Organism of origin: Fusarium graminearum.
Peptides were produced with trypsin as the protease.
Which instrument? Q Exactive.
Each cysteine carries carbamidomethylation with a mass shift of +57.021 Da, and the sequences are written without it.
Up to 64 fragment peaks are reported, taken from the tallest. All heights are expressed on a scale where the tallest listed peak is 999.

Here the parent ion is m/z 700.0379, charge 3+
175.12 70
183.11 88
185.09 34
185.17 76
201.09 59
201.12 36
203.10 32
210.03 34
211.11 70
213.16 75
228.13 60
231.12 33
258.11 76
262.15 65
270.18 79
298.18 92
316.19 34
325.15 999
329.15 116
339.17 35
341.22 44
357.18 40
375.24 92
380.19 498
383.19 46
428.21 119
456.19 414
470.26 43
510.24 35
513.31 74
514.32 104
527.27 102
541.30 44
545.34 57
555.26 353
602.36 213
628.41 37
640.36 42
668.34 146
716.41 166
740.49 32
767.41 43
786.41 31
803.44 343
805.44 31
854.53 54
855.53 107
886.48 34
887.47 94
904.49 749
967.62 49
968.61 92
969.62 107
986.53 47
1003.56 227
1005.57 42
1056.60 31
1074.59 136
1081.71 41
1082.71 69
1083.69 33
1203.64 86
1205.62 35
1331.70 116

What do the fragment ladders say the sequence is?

The precursor's neutral mass is 2097.092 Da, given m/z 700.0379 and charge 3+.

y ladder from the C-terminus, baseline water + proton = 19.018:
y1 175.12: +156.10 = R
y2 262.15: +87.03 = S
y3 375.24: +113.09 = L/I
y5 545.34: +170.10 = possibly A + V, or G + L/I (order not shown)
y6 602.36: +57.02 = G
y7 716.41: +114.05 = N
y8 803.44: +87.03 = S
y9 904.49: +101.05 = T
y10 1003.56: +99.07 = V
y11 1074.59: +71.03 = A
y12 1203.64: +129.05 = E
y ion 1331.70: +128.06 = possibly Q, or A + G (order not shown)
Gap from the last y ion to MH+: 766.40 = a gap, left open

b-ion ladder, read starting at the N-terminus, from a single proton (1.007):
b ion 211.11: +210.10 = a gap, left open
b ion 325.15: +114.04 = N
b ion 456.19: +131.04 = M
b ion 555.26: +99.07 = V
b ion 668.34: +113.08 = L/I
b ion 767.41: +99.07 = V

Reading, N- to C-terminus: [210.10]NMVLV[128.06]EAVTSNG[170.10]LSR (unresolved stretches are given as masses). Leu and Ile weigh the same, so both are written L.

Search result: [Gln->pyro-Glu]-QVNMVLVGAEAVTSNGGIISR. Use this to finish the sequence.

[Gln->pyro-Glu]-QV weighs 210.100, for the gap of 210.10.
GA weighs 128.059, for the gap of 128.06.
GI weighs 170.106, for the gap of 170.10.
Its calculated mass is 2097.089 Da, and the precursor gives 2097.092.

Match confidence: 0.99
Labelled peaks: 175.12 is y1+, 262.15 is y2+, 375.24 is y3+, 545.34 is y5+, 602.36 is y6+, 716.41 is y7+, 803.44 is y8+, 904.49 is y9+, 1003.56 is y10+, 1074.59 is y11+, 1203.64 is y12+, 1331.70 is y14+, 211.11 is b2+, 325.15 is b3+, 456.19 is b4+, 555.26 is b5+, 668.34 is b6+, 767.41 is b7+, 786.41 is y8-NH3+, 886.48 is y9-H2O+, 986.53 is y10-NH3+, 183.11 is a2+, 527.27 is a5+, 185.17 is internal VL-CO, 201.09 is internal AE, 201.12 is internal VT, 213.16 is internal VL, 228.13 is internal VGA, 231.12 is internal MV, 258.11 is internal GAE, 270.18 is internal LVG, 329.15 is internal GAEA, 341.22 is internal LVGA, 357.18 is internal VGAE